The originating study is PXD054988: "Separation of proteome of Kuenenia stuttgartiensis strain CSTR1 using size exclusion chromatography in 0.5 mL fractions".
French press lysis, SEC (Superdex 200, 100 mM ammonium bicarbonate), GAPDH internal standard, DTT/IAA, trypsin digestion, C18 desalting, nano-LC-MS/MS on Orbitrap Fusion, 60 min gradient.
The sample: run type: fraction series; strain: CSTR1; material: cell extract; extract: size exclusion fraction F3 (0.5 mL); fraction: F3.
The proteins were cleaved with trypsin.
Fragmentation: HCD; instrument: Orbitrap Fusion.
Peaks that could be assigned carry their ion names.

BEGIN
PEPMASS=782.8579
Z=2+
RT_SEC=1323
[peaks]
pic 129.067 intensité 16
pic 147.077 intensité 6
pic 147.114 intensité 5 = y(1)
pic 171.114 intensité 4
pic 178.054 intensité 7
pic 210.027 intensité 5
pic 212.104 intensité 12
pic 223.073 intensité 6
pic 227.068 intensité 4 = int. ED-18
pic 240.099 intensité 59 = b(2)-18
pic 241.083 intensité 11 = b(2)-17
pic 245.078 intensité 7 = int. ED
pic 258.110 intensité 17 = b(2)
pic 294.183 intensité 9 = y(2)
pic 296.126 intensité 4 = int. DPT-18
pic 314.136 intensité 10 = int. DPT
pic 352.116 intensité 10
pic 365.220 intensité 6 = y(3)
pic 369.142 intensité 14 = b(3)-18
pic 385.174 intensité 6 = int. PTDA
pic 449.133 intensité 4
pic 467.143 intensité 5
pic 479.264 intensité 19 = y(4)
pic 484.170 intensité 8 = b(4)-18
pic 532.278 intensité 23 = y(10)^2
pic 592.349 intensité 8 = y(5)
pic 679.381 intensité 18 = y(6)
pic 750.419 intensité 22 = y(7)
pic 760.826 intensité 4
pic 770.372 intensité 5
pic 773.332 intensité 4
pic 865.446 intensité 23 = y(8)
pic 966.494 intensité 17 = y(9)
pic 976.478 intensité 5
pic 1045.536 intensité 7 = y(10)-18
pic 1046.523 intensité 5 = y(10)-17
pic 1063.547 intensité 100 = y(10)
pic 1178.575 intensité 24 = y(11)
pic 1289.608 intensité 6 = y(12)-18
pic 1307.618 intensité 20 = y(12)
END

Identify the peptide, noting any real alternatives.
EQEDPTDASINAFK
Confidence: firm, 99%

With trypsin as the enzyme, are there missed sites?
No.

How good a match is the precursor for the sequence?
The m/z calculates to 782.8599, so the error is -2.6 ppm.

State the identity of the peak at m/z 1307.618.
The signal at m/z 1307.618 is annotated y(12): the last 12 residues (EDPTDASINAFK), charge 1+.